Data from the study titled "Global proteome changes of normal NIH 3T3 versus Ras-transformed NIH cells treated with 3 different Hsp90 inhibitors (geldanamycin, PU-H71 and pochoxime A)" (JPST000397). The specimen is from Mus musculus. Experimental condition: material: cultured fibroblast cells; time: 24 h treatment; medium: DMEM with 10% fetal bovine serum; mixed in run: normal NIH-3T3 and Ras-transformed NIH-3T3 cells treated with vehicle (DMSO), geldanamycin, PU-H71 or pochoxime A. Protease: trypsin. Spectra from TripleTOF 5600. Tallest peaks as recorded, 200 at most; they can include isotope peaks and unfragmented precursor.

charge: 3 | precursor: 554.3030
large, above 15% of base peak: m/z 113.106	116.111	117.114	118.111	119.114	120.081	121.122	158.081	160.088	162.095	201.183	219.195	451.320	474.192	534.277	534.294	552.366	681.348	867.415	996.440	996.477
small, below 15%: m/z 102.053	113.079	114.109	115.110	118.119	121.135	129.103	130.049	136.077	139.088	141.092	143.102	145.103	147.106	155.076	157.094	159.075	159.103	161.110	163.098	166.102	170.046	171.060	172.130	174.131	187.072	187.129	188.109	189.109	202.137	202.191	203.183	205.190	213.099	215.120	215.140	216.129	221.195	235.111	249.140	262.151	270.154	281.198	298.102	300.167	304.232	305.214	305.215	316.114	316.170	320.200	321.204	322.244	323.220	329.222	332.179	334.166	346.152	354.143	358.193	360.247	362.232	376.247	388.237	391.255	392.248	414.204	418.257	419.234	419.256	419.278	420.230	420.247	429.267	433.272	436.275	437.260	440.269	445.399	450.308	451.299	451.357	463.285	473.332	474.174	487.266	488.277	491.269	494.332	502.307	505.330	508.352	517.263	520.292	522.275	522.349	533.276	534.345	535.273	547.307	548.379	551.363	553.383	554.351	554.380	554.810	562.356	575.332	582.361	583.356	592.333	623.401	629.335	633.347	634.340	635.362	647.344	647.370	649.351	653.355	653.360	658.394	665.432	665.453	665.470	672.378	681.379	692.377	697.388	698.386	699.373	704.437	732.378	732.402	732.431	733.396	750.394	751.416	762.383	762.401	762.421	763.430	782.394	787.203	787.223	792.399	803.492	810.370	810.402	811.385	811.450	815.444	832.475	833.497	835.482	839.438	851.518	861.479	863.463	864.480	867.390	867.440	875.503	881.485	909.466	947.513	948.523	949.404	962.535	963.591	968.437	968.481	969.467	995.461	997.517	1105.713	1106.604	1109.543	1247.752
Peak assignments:
  451.320 y1 +K[+304.2054]
  522.349 y2 +A
  623.401 y3 +T
  420.247 b1 +[+304.2054]-D
  534.277 b2 +N
  647.370 b3 +L
  762.401 b4 +D
  909.466 b5 +F
  505.330 y2-NH3
  997.517 y6-NH3
  517.263 b2-NH3
  392.248 a1
  305.214 tag ion
  113.106 reporter ion
  114.109 reporter ion
  115.110 reporter ion
  116.111 reporter ion
  117.114 reporter ion
  118.111 reporter ion
  118.119 reporter ion
  119.114 reporter ion
  121.122 reporter ion
Sequences that fit:
* [+304.2054]-DNLDFETAK[+304.2054] (0.90)
Formula: C59[13C]14H117N17[15N]2O24; Calculated monoisotopic mass: 1659.8929 Da; Precursor error: -3.5 ppm; Intensity explained: 21%; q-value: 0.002; Order not fixed by the main ion series: none